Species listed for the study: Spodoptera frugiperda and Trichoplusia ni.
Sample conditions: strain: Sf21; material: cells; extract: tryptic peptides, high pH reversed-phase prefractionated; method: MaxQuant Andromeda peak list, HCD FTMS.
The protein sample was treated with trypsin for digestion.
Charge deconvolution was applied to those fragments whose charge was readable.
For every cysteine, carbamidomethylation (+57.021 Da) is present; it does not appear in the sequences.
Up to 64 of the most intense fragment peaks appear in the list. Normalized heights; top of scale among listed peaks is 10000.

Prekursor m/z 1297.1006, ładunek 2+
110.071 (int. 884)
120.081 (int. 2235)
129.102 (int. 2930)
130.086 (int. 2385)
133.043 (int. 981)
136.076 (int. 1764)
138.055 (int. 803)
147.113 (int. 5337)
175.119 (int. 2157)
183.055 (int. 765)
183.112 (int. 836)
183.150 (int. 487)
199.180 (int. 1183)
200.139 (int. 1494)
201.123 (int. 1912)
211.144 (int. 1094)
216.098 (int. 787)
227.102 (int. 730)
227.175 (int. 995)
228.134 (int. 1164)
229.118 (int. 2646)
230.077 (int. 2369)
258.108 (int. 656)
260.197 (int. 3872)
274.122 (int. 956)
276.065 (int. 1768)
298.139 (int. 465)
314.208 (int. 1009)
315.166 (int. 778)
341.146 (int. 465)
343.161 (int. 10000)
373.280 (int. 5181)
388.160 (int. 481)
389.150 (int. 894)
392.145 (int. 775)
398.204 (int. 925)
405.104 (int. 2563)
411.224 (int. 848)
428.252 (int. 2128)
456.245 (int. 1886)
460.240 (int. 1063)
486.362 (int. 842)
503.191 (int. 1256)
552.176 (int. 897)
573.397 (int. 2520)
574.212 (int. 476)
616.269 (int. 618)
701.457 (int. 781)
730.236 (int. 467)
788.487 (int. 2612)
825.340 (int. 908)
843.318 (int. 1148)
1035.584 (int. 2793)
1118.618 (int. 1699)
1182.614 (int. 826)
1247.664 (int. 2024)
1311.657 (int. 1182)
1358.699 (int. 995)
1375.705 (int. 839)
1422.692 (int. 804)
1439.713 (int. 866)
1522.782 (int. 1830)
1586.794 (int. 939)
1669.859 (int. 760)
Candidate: IDNLCDEFFQEM[+15.9949]GW[+3.9949]SQSIIIK
Est. probability: 0.90
PTMs: oxidation on M12 and oxidation to kynurenine on W14 | Formula: C114H173N27O38S2 | Monoisotopic mass: 2592.1876 Da | Error: -0.4 ppm | Bond coverage: 16 of 20 | Measured neutral mass: 2592.187 Da
Marked peaks: {"y1": 147.113, "y2": 260.197, "y3": 373.280, "y4": 486.362, "y5": 573.397, "y6": 701.457, "y7": 788.487, "y9": 1035.584, "y10": 1182.614, "y11": 1311.657, "y12": 1439.713, "y13": 1586.794, "b2": 229.118, "b3": 343.161, "b4": 456.245, "b5": 616.269, "y1-H2O": 129.102, "y1-NH3": 130.086, "y10-CH4SO": 1118.618, "y11-CH4SO": 1247.664, "y12-NH3": 1422.692, "y13-CH4SO": 1522.782, "y14-CH4SO": 1669.859, "b7-NH3": 843.318, "a2": 201.123, "a3": 315.166, "a4": 428.252, "int. II-CO": 199.180, "int. NL-CO": 200.139, "int. SQ": 216.098, "int. II": 227.175, "int. NL": 228.134, "int. DN": 230.077, "int. QE": 258.108, "int. LC": 274.122, "int. CD": 276.065, "int. SII": 314.208, "int. LCD": 389.150, "int. DEF": 392.145, "int. CDE": 405.104, "int. DNLC": 503.191, "int. CDEF": 552.176, "immonium F": 120.081, "immonium C(cam)": 133.043}